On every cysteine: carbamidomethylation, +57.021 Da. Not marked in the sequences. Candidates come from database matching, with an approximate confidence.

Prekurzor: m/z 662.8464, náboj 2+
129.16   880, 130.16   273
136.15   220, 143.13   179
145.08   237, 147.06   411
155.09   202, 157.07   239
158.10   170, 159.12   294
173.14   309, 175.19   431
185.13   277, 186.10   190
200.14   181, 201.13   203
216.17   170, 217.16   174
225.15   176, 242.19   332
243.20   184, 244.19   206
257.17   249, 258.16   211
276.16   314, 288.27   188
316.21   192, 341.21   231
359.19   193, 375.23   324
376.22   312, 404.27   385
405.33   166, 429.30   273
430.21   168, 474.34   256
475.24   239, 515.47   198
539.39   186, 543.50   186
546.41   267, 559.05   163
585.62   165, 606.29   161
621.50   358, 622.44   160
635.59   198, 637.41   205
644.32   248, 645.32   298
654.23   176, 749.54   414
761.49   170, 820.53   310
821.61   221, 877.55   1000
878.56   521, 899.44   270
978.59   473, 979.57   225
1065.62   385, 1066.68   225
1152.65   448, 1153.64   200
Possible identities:
1. ATSSTGAQFVVTR: 99%
PTMs: none
Matched intensity: 42%
Cleavages seen: 10 of 12
Species: Exaiptasia diaphana
Observed mass: 1323.678 Da
Peak assignments:
| m/z | ion |
|---|---|
| 145.08 | a2+ |
| 155.09 | b2-H2O+ |
| 157.07 | y1-H2O+ |
| 173.14 | b2+ |
| 175.19 | y1+ |
| 242.19 | b3-H2O+ |
| 276.16 | y2+ |
| 375.23 | y3+ or y6++ |
| 474.34 | y4+ |
| 621.50 | y5+ |
| 622.44 | y5+ 13C |
| 749.54 | y6+ |
| 820.53 | y7+ |
| 877.55 | y8+ |
| 878.56 | y8+ 13C |
| 978.59 | y9+ |
| 979.57 | y9+ 13C |
| 1065.62 | y10+ |
| 1066.68 | y10+ 13C |
| 1152.65 | y11+ |
| 1153.64 | y11+ 13C |

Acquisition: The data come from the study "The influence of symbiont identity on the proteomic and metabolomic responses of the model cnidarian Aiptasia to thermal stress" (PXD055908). This sample is of Exaiptasia diaphana origin. Proteolytic enzyme: trypsin. Run on Orbitrap Fusion Lumos, fragmented with HCD. Expect fragment mass errors of up to 0.5 m/z.